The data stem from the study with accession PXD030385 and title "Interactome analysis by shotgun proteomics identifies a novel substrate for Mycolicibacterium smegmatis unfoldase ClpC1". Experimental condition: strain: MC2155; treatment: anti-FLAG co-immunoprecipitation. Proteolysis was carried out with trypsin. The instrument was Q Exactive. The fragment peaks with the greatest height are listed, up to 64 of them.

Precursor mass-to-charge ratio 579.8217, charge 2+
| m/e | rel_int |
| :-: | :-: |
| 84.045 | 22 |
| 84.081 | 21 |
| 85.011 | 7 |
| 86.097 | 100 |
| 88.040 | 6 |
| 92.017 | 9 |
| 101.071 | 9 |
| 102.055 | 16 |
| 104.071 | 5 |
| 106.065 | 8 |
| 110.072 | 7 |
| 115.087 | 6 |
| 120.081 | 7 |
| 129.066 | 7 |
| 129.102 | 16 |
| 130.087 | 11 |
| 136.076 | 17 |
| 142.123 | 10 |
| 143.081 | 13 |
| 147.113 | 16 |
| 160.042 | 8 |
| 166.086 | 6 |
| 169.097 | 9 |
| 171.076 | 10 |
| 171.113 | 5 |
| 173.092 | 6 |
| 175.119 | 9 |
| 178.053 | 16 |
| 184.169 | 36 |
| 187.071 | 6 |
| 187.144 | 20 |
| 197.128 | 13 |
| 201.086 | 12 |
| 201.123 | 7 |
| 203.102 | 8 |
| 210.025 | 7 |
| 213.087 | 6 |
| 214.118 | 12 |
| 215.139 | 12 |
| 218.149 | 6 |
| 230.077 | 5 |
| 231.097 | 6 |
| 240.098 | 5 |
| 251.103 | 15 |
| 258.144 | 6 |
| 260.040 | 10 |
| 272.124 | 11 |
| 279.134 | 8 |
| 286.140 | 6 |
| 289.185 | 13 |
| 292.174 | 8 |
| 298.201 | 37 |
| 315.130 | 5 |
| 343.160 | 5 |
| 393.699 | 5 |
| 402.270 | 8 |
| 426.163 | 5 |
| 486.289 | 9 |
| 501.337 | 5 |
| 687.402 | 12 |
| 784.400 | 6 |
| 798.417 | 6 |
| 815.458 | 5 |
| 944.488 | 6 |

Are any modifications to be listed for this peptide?
The answer is no.

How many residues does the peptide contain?
11 amino acid residues.

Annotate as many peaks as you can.
147.113 (y1 +K) | 218.149 (y2 +A) | 289.185 (y3 +A) | 402.270 (y4 +I) | 501.337 (y5 +V) | 687.402 (y7 +GE) | 815.458 (y8 +Q) | 944.488 (y9 +E) | 215.139 (b2 +IT) | 129.102 (y1-18) | 130.087 (y1-17) | 201.123 (y2-17) | 197.128 (b2-18) | 187.144 (a2) | 286.140 (int. GEV) | 315.130 (int. EQG) | 84.045 (E-18 immonium) | 84.081 (K-17 immonium) | 86.097 (L/I immonium) | 101.071 (Q immonium) | 102.055 (E immonium)

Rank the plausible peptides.
* ITEQGEVIAAK	99%

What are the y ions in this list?
y1, y2, y3, y4, y5, y7, y8 and y9.